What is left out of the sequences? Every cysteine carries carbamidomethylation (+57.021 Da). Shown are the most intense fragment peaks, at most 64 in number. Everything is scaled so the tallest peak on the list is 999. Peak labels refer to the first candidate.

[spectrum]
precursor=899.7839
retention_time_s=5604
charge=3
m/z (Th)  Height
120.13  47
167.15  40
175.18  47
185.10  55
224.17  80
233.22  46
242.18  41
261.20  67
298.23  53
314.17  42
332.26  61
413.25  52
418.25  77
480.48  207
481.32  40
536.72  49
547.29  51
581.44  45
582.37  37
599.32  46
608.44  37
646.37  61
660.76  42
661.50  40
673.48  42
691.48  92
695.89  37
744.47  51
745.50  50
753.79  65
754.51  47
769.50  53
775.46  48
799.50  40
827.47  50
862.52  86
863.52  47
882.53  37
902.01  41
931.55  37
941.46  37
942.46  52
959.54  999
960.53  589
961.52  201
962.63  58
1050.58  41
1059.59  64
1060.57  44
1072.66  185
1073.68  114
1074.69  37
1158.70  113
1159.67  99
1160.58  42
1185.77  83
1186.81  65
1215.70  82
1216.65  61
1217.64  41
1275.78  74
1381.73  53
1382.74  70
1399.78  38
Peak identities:
* 959.54 = y9
* 960.53 = y9 isotope
* 480.48 = y9^2+
* 1072.66 = y10
* 1073.68 = y10 isotope
* 1158.70 = b11
* 1159.67 = b11 isotope
* 691.48 = b14-H2O^2+
* 862.52 = y8
* 1185.77 = y11
* 1215.70 = b12
* 418.25 = y4
* 261.20 = b2
* 1186.81 = y11 isotope
* 1059.59 = b10
* 332.26 = b3
* 1216.65 = b12 isotope
* 646.37 = y6
* 1381.73 = b14-H2O
* 744.47 = b7
* 547.29 = y5
* 775.46 = y7
* 175.18 = y1
* 863.52 = y8 isotope
* 120.13 = Imm-F
* 233.22 = a2
* 1060.57 = b10 isotope
* 673.48 = b6
* 1399.78 = b14
* 941.46 = y9-H2O
Best match: LFAPDEAGEEVGPSLLLPSEVEGGER, 99%
Mods: none | Molecular formula: C118H185N29O43 | Monoisotopic mass: 2696.3181 Da | Precursor mass error: +4.4 ppm | Explained intensity: 67% | Protein match: Uncharacterized protein (TGME49_289990, S8G8D8) | Protein positions: 17-42 | Species: Toxoplasma gondii | Measured neutral mass: 2696.330 Da

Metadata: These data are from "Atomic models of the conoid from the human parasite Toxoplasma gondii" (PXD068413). Biological source: Toxoplasma gondii. The protease used was trypsin. Note that the instrument was Orbitrap Eclipse. The fragment scans are low resolution (about ±0.5 m/z).